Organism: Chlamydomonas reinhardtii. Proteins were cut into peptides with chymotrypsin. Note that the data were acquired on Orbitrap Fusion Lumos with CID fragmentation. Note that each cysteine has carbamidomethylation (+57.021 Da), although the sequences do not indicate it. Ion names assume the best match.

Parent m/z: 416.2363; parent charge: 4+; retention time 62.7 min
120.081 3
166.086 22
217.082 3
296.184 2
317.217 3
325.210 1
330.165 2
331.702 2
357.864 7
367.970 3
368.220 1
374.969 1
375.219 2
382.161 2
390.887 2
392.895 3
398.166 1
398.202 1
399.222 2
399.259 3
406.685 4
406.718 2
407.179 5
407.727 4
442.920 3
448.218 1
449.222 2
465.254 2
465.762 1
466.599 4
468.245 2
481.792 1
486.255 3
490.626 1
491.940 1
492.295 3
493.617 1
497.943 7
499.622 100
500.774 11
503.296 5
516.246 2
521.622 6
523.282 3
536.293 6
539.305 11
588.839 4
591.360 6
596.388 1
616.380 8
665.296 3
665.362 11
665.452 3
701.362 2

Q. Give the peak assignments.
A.
166.086  y1
492.295  y4
591.360  y5
296.184  y5(2+)
331.702  y6(2+)
465.254  b8(2+)
500.774  b9(2+)
536.293  b10(2+)
357.864  b10(3+)
390.887  b11(3+)
442.920  b12(3+)
466.599  b13(3+)
499.622  b14(3+)
120.081  imm F

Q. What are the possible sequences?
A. KTRLTEAEAAVRAVF
Chance of being right: 90%
Competing matches: VADSIVDALEKRKAF [5%]
The evidence is split between these peptides.